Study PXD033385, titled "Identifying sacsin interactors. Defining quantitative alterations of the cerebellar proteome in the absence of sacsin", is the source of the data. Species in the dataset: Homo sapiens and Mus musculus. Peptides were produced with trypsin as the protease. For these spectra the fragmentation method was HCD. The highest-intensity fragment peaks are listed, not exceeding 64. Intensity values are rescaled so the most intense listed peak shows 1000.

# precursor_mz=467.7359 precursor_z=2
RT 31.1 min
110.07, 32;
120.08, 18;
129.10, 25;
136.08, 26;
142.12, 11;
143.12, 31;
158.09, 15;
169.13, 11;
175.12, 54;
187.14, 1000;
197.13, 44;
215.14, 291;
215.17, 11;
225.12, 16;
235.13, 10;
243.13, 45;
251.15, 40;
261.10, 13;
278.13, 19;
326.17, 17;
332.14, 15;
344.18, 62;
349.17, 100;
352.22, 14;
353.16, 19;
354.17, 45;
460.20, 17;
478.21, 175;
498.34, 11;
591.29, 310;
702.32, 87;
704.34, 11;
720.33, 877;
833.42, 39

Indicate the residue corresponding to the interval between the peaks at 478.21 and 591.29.
The observed gap, 113.08, agrees with the residue mass of leucine or isoleucine (L/I), 113.08.

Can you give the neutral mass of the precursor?
933.457 Da, the result of (m/z minus 1.00728) times 2.

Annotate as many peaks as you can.
175.12 is y1, 278.13 is y2, 349.17 is y3, 478.21 is y4, 591.29 is y5, 720.33 is y6, 833.42 is y7, 215.14 is b2, 344.18 is b3, 158.09 is y1-NH3, 261.10 is y2-NH3, 332.14 is y3-NH3, 460.20 is y4-H2O, 702.32 is y6-H2O, 197.13 is b2-H2O, 326.17 is b3-H2O, 187.14 is a2, 225.12 is int LE-H2O, 243.13 is int LE

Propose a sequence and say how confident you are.
1. TLEIEACR: near certain, 99%

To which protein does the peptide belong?
Neurofilament light polypeptide (NEFL, P07196, Homo sapiens), residues 316 to 323 (not unique: other genes encoding it, 1).

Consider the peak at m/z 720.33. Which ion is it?
That peak, m/z 720.33, is y6: the last 6 residues (EIEACR), charge 1+.

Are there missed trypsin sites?
Missed sites: 0.